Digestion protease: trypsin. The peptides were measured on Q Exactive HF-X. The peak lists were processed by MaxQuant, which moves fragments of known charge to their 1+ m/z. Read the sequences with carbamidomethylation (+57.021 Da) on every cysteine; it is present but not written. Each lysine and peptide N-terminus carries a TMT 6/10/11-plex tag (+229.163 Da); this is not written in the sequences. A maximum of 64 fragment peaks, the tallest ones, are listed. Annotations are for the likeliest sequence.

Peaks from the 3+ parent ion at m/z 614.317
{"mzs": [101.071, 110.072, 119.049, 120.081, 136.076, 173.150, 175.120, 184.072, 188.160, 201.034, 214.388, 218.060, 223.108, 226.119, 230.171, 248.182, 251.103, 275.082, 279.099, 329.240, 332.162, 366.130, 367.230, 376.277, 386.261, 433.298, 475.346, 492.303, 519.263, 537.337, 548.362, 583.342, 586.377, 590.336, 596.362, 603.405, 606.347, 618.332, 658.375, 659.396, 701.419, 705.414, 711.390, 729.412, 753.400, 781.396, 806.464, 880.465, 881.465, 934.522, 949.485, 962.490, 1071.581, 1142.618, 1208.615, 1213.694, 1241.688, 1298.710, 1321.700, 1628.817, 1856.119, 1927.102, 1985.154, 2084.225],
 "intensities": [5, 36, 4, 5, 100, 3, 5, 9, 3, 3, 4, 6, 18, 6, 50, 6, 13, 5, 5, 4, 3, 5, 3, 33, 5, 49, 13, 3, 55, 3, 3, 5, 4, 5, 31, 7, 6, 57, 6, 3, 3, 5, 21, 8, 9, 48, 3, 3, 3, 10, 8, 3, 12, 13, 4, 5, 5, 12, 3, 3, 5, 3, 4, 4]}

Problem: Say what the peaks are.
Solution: y1 at 376.277, y2 at 433.298, y3 at 596.362, y4 at 711.390, b3 at 519.263, b4 at 618.332, b5 at 781.396, b6 at 880.465, b7-H2O at 949.485, a4 at 590.336, a5 at 753.400, int SY-CO at 223.108, int SY at 251.103, int YD at 279.099, int SYD at 366.130, immonium Y at 136.076, intact tag at 230.171, b6 iso1 at 881.465

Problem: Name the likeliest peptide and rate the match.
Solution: SSDVYVSYDYGK (prob. 99%)